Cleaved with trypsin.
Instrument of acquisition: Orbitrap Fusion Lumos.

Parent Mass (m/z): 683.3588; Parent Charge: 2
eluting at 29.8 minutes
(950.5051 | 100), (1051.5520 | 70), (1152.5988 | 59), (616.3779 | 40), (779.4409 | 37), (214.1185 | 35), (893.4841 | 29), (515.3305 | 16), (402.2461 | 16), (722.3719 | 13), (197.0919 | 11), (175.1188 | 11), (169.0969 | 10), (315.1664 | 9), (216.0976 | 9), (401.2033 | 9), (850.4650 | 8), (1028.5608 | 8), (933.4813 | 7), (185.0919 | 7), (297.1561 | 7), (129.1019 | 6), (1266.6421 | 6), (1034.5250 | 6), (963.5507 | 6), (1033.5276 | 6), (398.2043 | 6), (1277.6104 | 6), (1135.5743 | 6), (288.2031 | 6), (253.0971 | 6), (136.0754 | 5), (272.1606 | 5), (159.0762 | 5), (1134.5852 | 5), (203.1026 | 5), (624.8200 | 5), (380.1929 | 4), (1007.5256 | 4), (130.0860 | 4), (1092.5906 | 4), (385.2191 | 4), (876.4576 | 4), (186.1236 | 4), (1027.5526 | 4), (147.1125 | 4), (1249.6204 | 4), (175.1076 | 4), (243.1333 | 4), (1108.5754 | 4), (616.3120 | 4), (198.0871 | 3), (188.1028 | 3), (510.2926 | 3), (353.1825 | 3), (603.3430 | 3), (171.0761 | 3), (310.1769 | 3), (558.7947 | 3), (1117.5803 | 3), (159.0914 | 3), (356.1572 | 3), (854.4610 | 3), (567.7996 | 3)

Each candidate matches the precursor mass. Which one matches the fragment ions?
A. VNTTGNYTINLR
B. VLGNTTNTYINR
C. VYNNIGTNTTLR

The answer is A. Matched b and y ions: 13 for A, 3 for B and 3 for C.

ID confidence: 99%
Peaks accounted for: 136.0754 (immonium Y), 175.1076 (internal TT-CO), 175.1188 (y1), 185.0919 (internal TT-H2O), 186.1236 (a2), 188.1028 (internal NT-CO), 197.0919 (b2-NH3), 198.0871 (internal NT-H2O), 203.1026 (internal TT), 214.1185 (b2), 216.0976 (internal NT), 288.2031 (y2), 297.1561 (b3-H2O), 315.1664 (b3), 385.2191 (y3-NH3), 398.2043 (b4-H2O), 402.2461 (y3), 515.3305 (y4), 567.7996 (y10-H2O²⁺), 616.3779 (y5), 624.8200 (y11-H2O²⁺), 779.4409 (y6), 876.4576 (y7-NH3), 893.4841 (y7), 933.4813 (y8-NH3), 950.5051 (y8), 1034.5250 (y9-NH3), 1051.5520 (y9), 1134.5852 (y10-H2O), 1135.5743 (y10-NH3), 1152.5988 (y10), 1249.6204 (y11-NH3), 1266.6421 (y11)
Further peaks fit a co-eluting peptide: SALEIKPDISYK, charge 2, m/z 682.38; its peaks: 147.1125 (y1), 159.0762 (b2), 272.1606 (b3), 310.1769 (y2), 401.2033 (b4), 510.2926 (y4), 722.3719 (y6), 850.4650 (y7), 854.4610 (b8), 963.5507 (y8), 1092.5906 (y9)